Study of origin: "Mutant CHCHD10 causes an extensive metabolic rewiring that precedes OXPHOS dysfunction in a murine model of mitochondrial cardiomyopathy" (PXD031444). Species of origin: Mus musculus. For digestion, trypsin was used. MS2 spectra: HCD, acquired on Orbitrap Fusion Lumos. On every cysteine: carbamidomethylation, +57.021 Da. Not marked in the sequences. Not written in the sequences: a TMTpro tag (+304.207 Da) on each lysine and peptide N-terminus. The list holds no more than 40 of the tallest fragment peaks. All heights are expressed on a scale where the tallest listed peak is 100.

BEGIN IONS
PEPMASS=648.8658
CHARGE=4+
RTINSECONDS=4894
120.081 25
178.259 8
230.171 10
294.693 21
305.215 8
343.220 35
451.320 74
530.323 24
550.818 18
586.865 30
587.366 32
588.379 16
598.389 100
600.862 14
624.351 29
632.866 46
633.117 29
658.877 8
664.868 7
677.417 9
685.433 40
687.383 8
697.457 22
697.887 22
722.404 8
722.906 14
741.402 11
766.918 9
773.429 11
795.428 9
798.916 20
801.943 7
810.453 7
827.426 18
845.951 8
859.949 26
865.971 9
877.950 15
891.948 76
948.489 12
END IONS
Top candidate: DKM(+15.99)TFFSDGELVFK 0.90
Mods: oxidation on M3
Molecular formula: C101[13C]21H189N19[15N]6O33S
Matched intensity: 49%
Bond coverage: 10 of 13
Protein match: Sarcalumenin (Srl, Q7TQ48)
Residues: 355-368
Measured neutral mass: 2591.434 Da
Interpreted peaks: 120.08 (Imm-F), 305.22 (whole tag), 451.32 (y1+), 550.82 (b4++), 598.39 (y2+), 624.35 (b5++), 697.46 (y3+), 697.89 (b6++), 741.40 (b7++), 798.92 (b8++), 827.43 (b9++), 891.95 (b10++), 948.49 (b11++)